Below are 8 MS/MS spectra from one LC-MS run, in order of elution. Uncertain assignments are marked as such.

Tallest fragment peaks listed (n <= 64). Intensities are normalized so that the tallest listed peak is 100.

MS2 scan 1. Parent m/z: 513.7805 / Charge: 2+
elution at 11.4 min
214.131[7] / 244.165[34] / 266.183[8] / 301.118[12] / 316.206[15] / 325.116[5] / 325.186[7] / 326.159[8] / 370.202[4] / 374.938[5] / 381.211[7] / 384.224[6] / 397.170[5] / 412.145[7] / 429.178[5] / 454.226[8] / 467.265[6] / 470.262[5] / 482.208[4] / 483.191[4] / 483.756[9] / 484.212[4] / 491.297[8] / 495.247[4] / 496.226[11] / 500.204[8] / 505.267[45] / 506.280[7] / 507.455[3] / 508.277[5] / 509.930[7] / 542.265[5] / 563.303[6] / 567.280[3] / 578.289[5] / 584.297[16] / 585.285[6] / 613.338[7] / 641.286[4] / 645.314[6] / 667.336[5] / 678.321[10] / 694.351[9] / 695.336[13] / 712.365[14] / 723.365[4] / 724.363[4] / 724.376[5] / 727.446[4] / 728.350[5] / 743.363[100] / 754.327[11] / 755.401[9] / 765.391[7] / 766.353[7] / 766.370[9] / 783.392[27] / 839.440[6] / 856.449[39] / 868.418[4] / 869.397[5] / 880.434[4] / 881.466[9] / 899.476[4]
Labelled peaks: y7+ = 743.363 | parent-NH3++ = 505.267 | y8+ = 856.449 | y2+ = 244.165 | b7+ = 783.392 | b5+ = 584.297 | b6+ = 712.365 | b6-NH3+ = 695.336 | b7-NH3+ = 766.370 | b6-H2O+ = 694.351 | a7+ = 755.401 | b2-H2O+ = 266.183 | b3-NH3+ = 381.211 | b7-H2O+ = 765.391 | y8-NH3+ = 839.440 | b4-H2O+ = 495.247 | b8+ = 880.434 | b5-NH3+ = 567.280
Best hit: (+42.01)-KLNDAQAPK, toss-up
Neutral mass: 1025.546 Da

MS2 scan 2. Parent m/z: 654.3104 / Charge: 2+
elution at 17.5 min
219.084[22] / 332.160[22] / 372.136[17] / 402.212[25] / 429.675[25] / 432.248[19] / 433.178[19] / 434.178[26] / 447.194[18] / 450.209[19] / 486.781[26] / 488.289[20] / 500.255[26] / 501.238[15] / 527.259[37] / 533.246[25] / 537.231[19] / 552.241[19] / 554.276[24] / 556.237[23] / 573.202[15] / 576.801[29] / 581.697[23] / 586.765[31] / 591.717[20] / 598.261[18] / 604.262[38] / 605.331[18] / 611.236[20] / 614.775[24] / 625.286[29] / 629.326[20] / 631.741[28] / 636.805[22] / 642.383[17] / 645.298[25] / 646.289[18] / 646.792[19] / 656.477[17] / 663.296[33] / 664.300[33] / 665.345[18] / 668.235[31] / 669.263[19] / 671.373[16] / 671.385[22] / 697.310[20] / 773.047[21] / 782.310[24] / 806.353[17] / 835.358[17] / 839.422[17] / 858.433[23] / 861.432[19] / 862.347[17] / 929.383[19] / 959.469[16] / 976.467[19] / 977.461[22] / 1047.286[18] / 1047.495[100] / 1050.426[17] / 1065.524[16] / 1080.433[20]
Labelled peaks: y9+ = 1047.495 | y5+ = 663.296 | parent-H2O++ = 645.298 | b3+ = 332.160 | y7+ = 861.432 | y8+ = 976.467 | b4+ = 447.194
Best hit: LM(+15.99)ADVVEEETR, very likely
Formula: C53H90N14O22S | Theoretical neutral mass: 1306.6075 Da | Error: -0.9 ppm | Source protein: mRNA-decapping enzyme 1A (DCP1A, Q9NPI6) | Protein's organism: Homo sapiens | Neutral mass: 1306.606 Da

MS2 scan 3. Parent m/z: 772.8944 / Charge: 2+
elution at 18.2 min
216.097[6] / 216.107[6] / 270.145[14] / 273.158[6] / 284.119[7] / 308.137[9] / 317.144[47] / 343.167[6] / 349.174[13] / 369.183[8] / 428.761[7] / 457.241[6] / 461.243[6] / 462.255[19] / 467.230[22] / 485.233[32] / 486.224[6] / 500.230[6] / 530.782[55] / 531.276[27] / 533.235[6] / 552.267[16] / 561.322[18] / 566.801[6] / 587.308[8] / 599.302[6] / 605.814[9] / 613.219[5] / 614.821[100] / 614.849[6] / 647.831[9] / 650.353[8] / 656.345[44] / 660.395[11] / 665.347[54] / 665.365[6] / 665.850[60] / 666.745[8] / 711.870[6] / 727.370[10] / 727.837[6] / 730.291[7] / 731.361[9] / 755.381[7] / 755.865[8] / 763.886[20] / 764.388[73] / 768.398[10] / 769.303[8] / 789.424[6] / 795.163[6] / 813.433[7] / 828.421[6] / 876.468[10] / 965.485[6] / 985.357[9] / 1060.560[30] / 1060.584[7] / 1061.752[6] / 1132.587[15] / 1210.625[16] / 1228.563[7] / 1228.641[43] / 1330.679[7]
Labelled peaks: y12++ = 614.821 | parent-NH3++ = 764.388 | y13++ 13C = 665.850 | y10++ = 530.782 | y13++ = 665.347 | b3+ = 317.144 | y13-H2O++ = 656.345 | y12+ = 1228.641 | b5+ = 485.233 | y10+ = 1060.560 | b5-H2O+ = 467.230 | parent-H2O++ = 763.886 | y4+ = 462.255 | y5+ = 561.322 | y12-H2O+ = 1210.625 | int(TPA) = 270.145 | y3+ = 349.174 | y6+ = 660.395 | y8+ = 876.468 | y12-H2O++ = 605.814 | b2+ = 216.097 | int(PSSEV) = 500.230 | int(PSSEVV) = 599.302 | y7+ = 789.424 | a5+ = 457.241
Best hit: SQTPAPSSEVVLDSK, near certain
Formula: C65H109N17O26 | Theoretical neutral mass: 1543.7730 Da | Error: +0.8 ppm | Source protein: Golgi membrane protein 1 (GOLM1, Q8NBJ4) | Protein's organism: Homo sapiens | Neutral mass: 1543.774 Da

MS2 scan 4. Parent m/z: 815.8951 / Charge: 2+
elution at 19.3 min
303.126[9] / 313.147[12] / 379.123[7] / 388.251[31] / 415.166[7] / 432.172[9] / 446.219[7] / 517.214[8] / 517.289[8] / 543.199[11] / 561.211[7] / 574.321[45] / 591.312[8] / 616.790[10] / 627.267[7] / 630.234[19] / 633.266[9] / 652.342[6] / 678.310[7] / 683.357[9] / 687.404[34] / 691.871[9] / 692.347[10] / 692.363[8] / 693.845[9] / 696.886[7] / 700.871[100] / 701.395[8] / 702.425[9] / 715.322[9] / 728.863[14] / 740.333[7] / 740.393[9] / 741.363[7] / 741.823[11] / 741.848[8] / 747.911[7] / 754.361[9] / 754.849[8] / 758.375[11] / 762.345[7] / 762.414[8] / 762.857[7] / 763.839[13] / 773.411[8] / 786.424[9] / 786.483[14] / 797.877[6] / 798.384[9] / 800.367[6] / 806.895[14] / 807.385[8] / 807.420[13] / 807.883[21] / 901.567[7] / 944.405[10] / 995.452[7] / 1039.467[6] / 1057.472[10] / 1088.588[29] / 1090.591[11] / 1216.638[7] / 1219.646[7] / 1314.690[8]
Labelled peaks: y13++ = 700.871 | y5+ = 574.321 | y6+ = 687.404 | y3+ = 388.251 | y10+ = 1088.588 | b6+ = 630.234 | parent-H2O++ = 806.895 | y7+ = 786.483 | int(PSQ) = 313.147 | y14++ = 758.375 | b5+ = 543.199 | b9+ = 944.405 | b10+ = 1057.472 | y13-H2O++ = 691.871 | int(SQS) = 303.126 | y4+ = 517.289 | y13-NH3++ = 692.363 | parent-NH3++ = 807.385 | y11+ = 1216.638 | y12++ = 652.342 | b10-H2O+ = 1039.467
Best hit: DDPSQSTNVLGEAK(+42.01)K, very likely; or DDPSQSTNVLGEAKK(+42.01), long shot
Formula: C67H111N19O28 | Theoretical neutral mass: 1629.7846 Da | Error: -5.5 ppm | Source protein: Immunoglobulin G-binding protein A (spa, P38507) | Protein's organism: Staphylococcus aureus | Neutral mass: 1629.776 Da

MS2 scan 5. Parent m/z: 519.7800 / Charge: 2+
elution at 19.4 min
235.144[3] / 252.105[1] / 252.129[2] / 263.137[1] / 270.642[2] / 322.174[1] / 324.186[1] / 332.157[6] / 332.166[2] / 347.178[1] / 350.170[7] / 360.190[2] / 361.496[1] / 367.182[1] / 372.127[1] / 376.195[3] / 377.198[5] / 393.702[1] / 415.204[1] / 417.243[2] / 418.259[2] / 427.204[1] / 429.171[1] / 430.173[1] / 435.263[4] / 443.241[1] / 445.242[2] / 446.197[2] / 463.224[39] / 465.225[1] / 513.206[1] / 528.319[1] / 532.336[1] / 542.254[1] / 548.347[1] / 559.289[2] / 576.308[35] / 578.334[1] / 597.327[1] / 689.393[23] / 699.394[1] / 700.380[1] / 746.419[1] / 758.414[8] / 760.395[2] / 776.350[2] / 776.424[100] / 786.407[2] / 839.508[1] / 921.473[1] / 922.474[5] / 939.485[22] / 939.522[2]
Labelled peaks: y7+ = 776.424 | y4+ = 463.224 | y5+ = 576.308 | y6+ = 689.393 | y8+ = 939.485 | y7-H2O+ = 758.414 | b3+ = 350.170 | b3-H2O+ = 332.157 | a2+ = 235.144 | y3+ = 376.195 | y4-NH3+ = 446.197 | b4-H2O+ = 445.242 | y8-H2O+ = 921.473 | a3+ = 322.174 | b2+ = 263.137
Best hit: VYSLLSSNR, near certain
Formula: C45H75N13O15 | Theoretical neutral mass: 1037.5506 Da | Error: -4.9 ppm | Source protein: Kelch-like protein 22 (KLHL22, Q53GT1) | Protein's organism: Homo sapiens | Neutral mass: 1037.545 Da

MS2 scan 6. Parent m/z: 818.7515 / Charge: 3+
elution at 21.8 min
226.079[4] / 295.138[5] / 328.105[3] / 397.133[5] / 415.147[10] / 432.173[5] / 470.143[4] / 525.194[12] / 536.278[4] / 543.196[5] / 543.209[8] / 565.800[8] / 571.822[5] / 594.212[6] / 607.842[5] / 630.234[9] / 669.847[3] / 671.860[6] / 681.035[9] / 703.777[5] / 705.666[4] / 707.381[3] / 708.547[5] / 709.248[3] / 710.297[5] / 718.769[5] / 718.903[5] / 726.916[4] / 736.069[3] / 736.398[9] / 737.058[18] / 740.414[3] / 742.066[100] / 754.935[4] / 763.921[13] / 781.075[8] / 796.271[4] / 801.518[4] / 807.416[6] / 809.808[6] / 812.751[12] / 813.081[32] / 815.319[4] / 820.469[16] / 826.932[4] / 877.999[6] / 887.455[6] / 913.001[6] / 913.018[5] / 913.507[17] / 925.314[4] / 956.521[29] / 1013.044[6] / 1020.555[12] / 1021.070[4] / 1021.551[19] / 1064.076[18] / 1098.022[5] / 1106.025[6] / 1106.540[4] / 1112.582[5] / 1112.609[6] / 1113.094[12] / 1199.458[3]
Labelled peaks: y21+++ = 742.066 | parent-NH3+++ = 813.081 | y18++ = 956.521 | y20++ = 1064.076 | y15++ = 820.469 | y14++ = 763.921 | parent-H2O+++ = 812.751 | b5-H2O+ = 525.194 | y19++ = 1020.555 | b4+ = 415.147 | b6+ = 630.234 | b5+ = 543.209 | y21++ = 1112.609 | y12++ = 671.860 | y10++ = 571.822 | y17++ = 913.018 | b4-H2O+ = 397.133 | b8+ = 815.319 | y14-H2O++ = 754.935 | y13++ = 707.381
Best hit: DDPSQSANLLAEAKKLNESQAPK, very likely
Formula: C103H172N30O39 | Theoretical neutral mass: 2453.2398 Da | Error: -2.9 ppm | Source protein: Immunoglobulin G-binding protein A (spa, P38507) | Protein's organism: Staphylococcus aureus | Neutral mass: 2453.233 Da

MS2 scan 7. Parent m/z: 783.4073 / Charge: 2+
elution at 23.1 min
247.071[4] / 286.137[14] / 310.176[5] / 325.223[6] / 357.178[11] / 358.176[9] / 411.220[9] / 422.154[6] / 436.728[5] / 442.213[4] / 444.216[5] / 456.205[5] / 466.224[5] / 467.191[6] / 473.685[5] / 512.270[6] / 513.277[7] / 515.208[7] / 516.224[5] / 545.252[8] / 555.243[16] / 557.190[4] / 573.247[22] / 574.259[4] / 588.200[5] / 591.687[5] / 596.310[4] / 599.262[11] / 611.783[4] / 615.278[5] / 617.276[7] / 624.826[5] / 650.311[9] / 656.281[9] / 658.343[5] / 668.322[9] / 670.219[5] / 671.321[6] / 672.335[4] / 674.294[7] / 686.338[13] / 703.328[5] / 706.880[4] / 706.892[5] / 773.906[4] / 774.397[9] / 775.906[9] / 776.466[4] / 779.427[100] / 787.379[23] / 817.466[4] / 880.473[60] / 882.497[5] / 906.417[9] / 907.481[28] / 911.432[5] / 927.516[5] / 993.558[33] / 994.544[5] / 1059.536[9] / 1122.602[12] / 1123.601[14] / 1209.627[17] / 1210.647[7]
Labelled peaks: -
Best hit: none found
Neutral mass: 1564.800 Da

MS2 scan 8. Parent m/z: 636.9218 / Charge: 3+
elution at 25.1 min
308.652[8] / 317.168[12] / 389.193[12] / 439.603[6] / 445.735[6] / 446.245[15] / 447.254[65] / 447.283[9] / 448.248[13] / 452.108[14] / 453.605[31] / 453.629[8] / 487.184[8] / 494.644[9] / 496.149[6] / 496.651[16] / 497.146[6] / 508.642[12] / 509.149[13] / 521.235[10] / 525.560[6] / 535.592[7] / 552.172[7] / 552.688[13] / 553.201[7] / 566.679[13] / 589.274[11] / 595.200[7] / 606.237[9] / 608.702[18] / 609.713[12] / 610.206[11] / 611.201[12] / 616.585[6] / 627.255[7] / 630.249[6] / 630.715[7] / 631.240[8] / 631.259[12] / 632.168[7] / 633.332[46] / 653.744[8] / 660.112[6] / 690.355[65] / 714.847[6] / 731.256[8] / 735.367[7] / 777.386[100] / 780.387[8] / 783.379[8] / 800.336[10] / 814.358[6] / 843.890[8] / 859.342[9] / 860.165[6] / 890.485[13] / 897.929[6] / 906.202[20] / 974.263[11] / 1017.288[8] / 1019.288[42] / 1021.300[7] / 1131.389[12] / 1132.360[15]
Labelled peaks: -
Best hit: none found
Neutral mass: 1907.744 Da

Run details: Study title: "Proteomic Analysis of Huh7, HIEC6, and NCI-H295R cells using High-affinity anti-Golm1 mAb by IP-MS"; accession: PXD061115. The sample was prepared from Homo sapiens. Conditions of this sample: strain: NCI-H295R; treatment: anti-Golm1 (GP73) antibody pull-down; extract: immunoprecipitation. Digest: trypsin. Acquired on Bruker Daltonics timsTOF series.